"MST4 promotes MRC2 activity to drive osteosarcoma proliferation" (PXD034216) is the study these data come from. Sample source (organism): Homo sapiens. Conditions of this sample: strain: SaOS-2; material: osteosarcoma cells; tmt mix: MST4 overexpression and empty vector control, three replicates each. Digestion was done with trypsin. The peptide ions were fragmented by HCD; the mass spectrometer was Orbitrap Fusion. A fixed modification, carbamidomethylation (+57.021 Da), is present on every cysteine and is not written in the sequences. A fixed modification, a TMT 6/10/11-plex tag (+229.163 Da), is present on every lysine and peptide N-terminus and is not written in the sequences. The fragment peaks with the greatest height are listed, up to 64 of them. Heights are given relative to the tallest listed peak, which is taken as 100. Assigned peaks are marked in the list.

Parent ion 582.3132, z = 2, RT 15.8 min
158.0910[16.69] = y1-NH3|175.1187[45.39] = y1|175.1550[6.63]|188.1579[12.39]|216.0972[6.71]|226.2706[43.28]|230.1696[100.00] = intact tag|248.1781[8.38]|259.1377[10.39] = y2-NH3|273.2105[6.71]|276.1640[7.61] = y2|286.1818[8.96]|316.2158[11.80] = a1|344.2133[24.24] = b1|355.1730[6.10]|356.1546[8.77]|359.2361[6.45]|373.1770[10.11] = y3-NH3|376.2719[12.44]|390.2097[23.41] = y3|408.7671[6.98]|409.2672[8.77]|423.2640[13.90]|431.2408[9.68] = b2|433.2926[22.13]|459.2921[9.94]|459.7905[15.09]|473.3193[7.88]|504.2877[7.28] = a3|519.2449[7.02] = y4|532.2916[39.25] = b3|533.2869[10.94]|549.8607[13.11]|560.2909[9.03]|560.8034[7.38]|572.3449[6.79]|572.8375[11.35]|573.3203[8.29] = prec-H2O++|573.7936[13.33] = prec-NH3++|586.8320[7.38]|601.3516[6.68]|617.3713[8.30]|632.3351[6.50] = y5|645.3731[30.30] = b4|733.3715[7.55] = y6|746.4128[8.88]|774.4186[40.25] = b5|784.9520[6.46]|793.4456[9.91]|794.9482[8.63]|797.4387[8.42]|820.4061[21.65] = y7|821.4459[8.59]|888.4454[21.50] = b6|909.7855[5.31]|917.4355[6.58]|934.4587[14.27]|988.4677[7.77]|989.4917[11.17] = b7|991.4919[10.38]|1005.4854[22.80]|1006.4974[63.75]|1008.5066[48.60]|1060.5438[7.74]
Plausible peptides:
  NSTIENTR (0.99)
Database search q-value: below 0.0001